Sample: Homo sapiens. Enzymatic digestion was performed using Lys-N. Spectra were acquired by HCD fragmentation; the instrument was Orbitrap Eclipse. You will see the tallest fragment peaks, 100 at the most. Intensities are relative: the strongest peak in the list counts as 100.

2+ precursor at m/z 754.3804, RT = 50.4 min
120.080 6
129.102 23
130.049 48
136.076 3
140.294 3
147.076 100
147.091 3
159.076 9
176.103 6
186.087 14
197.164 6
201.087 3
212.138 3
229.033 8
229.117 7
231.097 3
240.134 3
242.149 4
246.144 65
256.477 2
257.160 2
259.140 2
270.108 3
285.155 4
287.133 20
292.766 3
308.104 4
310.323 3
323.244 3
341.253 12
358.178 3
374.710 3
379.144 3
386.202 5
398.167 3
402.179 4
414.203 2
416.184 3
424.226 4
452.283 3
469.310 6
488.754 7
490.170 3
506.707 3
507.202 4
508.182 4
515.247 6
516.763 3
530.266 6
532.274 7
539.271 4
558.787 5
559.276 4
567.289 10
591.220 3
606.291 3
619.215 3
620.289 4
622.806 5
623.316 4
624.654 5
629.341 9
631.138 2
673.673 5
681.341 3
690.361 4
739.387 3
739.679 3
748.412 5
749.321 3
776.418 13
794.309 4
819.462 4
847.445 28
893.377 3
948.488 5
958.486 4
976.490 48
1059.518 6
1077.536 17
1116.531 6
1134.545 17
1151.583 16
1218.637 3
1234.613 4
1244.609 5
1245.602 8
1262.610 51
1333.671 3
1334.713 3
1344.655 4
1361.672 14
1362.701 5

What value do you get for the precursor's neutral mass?
A neutral mass of 1506.746 Da follows from (m/z − 1.00728) × 2.

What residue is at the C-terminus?
Glutamine (Q)

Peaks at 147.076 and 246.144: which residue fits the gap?
Difference 99.068, in line with valine (V) (residue mass 99.068).

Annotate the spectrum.
147.076 y1, 246.144 y2, 532.274 y5, 341.253 b3, 469.310 b4, 629.341 b5, 776.418 b6, 847.445 b7, 424.226 b7++, 976.490 b8, 488.754 b8++, 1077.536 b9, 539.271 b9++, 1134.545 b10, 1262.610 b11, 1361.672 b12, 681.341 b12++, 130.049 y1-NH3, 229.117 y2-NH3, 414.203 y4-NH3, 515.247 y5-NH3, 323.244 b3-H2O, 452.283 b4-NH3, 958.486 b8-H2O, 1059.518 b9-H2O, 530.266 b9-H2O++, 1116.531 b10-H2O, 559.276 b10-NH3++, 1244.609 b11-H2O, 1245.602 b11-NH3, 622.806 b11-H2O++, 1344.655 b12-NH3, 748.412 a6, 948.488 a8, 1234.613 a11, 159.076 int TG, 186.087 int GQ, 201.087 int AE, 231.097 int ET, 242.149 int IQ, 285.155 int GQV, 287.133 int TGQ, 308.104 int C(+57.02)F, 379.144 int C(+57.02)FA, 386.202 int TGQV, 402.179 int IQC(+57.02), 507.202 int QC(+57.02)FA, 508.182 int C(+57.02)FAE, 120.080 immonium F

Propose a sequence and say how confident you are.
KVIQC(+57.02)FAETGQVQ
Assignment confidence: very high